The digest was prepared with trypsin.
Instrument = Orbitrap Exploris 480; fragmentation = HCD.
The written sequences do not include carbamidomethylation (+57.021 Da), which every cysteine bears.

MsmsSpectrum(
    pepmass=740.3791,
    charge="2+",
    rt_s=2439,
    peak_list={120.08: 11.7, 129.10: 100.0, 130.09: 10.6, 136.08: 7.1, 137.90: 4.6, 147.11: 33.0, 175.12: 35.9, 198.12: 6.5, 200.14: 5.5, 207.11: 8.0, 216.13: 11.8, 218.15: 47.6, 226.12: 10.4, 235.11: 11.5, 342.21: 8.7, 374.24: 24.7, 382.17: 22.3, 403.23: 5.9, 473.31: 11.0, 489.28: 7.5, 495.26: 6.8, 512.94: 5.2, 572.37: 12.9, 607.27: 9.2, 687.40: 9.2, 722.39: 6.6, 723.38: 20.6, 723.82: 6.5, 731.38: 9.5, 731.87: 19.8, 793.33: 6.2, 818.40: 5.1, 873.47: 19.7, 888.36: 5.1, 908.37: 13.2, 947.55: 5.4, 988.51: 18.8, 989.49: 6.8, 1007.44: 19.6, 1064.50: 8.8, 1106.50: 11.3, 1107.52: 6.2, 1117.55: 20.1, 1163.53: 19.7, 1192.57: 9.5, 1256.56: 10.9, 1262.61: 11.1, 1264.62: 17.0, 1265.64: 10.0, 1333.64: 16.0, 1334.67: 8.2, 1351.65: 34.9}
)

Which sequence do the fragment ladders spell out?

The precursor appears at m/z 740.3791 with charge 2+; its neutral mass is 1478.744 Da.

Stepping through the y ions from the C-terminus, beginning from water plus a proton (19.018):
y1 147.11: +128.09 = K
y2 218.15: +71.04 = A
y 374.24: +156.09 = a gap, perhaps R, or G + V
y 473.31: +99.07 = V
y 572.37: +99.06 = V
y 687.40: +115.03 = D
y 873.47: +186.07 = W
y 988.51: +115.04 = D
y 1117.55: +129.04 = E
y 1264.62: +147.07 = F
y 1351.65: +87.03 = S
From the last y ion up to MH+: 128.10 = K

The b-ion series, read from the N-terminus, with a start of 1.007 (one proton):
b2 216.13: +215.12 = a gap, perhaps K + S
b 607.27: +391.14 = a stretch of undetermined residues
b 908.37: +301.10 = a gap, perhaps D + W
b 1007.44: +99.07 = V
b 1106.50: +99.06 = V
b 1163.53: +57.03 = G
b 1262.61: +99.08 = V
b 1333.64: +71.03 = A
Step from the last b ion to MH+ less water: 128.10 = K

So the match is KSFEDWDVVGVAK, and its mass works out to 1478.741 Da.

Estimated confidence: 0.99
Fragment matches:
120.08,immonium F
129.10,y1-H2O
130.09,y1-NH3
147.11,y1
198.12,b2-H2O
200.14,y2-H2O
207.11,int SF-CO
216.13,b2
218.15,y2
235.11,int SF
374.24,y4
473.31,y5
572.37,y6
607.27,b5
687.40,y7
731.38,parent-H2O++
731.87,parent-NH3++
873.47,y8
908.37,b7
988.51,y9
1007.44,b8
1106.50,b9
1117.55,y10
1163.53,b10
1262.61,b11
1264.62,y11
1333.64,b12
1351.65,y12